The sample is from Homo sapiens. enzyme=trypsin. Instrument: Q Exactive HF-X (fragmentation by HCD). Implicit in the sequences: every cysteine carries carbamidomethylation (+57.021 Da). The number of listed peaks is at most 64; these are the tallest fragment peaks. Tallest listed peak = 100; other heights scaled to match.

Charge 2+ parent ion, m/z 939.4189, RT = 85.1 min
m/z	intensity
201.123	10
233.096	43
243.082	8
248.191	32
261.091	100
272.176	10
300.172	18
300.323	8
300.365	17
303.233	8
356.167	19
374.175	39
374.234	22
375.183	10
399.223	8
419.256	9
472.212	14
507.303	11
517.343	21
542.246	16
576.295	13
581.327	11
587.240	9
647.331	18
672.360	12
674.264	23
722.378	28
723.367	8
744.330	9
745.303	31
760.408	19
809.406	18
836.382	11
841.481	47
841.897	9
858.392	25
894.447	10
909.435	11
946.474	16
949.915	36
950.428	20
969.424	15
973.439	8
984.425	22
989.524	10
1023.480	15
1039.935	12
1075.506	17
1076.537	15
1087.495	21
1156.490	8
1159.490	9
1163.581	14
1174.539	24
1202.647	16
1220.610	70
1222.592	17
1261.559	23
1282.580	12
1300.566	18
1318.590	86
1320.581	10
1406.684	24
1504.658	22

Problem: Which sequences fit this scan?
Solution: EMLWGSSTQLASDGS(ph)PK(+4)
Conf.: very high
Also possible: nothing close

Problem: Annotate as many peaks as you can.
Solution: 233.096 (a2); 243.082 (b2-H2O); 248.191 (y2); 261.091 (b2); 272.176 (int(LW-CO)); 300.172 (int(LW)); 356.167 (b3-H2O); 374.175 (b3); 374.234 (y4-H3PO4); 472.212 (y4); 542.246 (b4-H2O); 576.295 (y6-H3PO4); 587.240 (y5); 647.331 (y7-H3PO4); 674.264 (y6); 744.330 (y14-NH3^2+); 745.303 (y7); 760.408 (y8-H3PO4); 858.392 (y8); 969.424 (y9-NH3); 989.524 (y10-H3PO4); 1076.537 (y11-H3PO4); 1087.495 (y10); 1163.581 (y12-H3PO4); 1174.539 (y11); 1220.610 (y13-H3PO4); 1261.559 (y12); 1300.566 (y13-H2O); 1318.590 (y13); 1406.684 (y14-H3PO4); 1504.658 (y14)

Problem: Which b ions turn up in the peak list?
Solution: b2 and b3.

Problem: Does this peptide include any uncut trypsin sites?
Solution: Missed sites: 0.

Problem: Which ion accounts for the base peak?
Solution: You are looking at b2 at m/z 261.091, which corresponds to the first 2 residues (EM), charge 1+.